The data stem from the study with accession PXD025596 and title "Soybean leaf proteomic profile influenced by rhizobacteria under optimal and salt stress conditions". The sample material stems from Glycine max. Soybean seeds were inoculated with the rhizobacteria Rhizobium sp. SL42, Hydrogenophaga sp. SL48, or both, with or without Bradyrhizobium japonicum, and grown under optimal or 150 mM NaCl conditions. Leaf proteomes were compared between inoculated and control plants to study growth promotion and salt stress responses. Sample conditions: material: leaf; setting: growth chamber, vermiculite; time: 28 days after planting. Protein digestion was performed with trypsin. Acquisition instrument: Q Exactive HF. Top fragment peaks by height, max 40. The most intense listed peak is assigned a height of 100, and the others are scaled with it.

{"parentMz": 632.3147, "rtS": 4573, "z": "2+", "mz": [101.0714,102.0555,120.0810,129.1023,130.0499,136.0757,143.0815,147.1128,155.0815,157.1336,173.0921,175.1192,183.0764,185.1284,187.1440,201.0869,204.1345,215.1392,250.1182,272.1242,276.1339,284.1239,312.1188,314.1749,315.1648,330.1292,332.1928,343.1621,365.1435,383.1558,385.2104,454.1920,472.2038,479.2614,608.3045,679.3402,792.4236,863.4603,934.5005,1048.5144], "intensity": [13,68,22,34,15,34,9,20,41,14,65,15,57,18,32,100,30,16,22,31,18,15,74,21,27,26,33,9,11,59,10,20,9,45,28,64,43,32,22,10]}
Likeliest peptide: EAEAALAEFQGK (prob. 99%)
PTMs: none
Elemental formula: C55H86N14O20
Error: +0.4 ppm
Share of listed intensity explained: 81%
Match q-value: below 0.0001
Precursor neutral mass: 1262.615 Da
Residues whose order the peaks leave open: E1-A2
Identified fragments: 147.1128: y1, 204.1345: y2, 332.1928: y3, 479.2614: y4, 608.3045: y5, 679.3402: y6, 792.4236: y7, 863.4603: y8, 934.5005: y9, 201.0869: b2, 330.1292: b3, 472.2038: b5, 129.1023: y1-H2O, 315.1648: y3-NH3, 183.0764: b2-H2O, 312.1188: b3-H2O, 383.1558: b4-H2O, 454.1920: b5-H2O, 102.0555: a1, 173.0921: a2, 143.0815: int AA, 157.1336: int AL-CO, 185.1284: int AL, 272.1242: int AEA, 276.1339: int FQ, 343.1621: int AEAA, 385.2104: int EAAL, 101.0714: imm(Q), 120.0810: imm(F)